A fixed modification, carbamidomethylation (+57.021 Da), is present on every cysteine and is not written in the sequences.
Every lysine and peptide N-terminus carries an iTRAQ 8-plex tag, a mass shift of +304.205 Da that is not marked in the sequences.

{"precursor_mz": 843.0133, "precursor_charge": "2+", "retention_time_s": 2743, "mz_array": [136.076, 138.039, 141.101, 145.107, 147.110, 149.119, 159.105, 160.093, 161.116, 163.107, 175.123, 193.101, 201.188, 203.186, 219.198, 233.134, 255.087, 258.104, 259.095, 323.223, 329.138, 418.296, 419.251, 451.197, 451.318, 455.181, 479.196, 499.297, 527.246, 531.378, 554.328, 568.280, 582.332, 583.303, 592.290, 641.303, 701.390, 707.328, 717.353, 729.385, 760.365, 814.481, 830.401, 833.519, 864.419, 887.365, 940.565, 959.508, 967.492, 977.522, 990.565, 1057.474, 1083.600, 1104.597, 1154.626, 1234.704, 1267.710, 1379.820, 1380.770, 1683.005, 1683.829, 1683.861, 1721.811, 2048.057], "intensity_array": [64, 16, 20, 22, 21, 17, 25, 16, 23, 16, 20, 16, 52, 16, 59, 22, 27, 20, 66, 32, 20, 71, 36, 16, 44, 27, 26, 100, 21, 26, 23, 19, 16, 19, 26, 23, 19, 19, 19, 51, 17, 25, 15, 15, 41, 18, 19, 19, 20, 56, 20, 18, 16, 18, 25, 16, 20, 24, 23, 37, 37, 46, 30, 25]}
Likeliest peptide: ILAMEQMLK
ID confidence: good
Modified residues: only the fixed ones | Mass error: +14.4 ppm | Neutral mass: 1684.012 Da | Order taken from the database: M4-Q6, M7-L8
Peak identities:
* 418.30 = b1
* 451.32 = y1
* 531.38 = b2
* 990.57 = b6
* 1083.60 = y6
* 1154.63 = y7
* 1234.70 = b8
* 1267.71 = y8

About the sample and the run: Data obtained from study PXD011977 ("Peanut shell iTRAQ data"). The biological source of the sample is Arachis hypogaea. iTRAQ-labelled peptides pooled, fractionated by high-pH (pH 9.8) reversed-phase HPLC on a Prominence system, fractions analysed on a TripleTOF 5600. Recorded for this sample: run type: fraction series; material: shell; extract: high-pH reversed-phase peptide fraction; itraq channels: mixed treatment conditions. Proteins were digested with trypsin. Measurements were performed with TripleTOF 5600 as the instrument.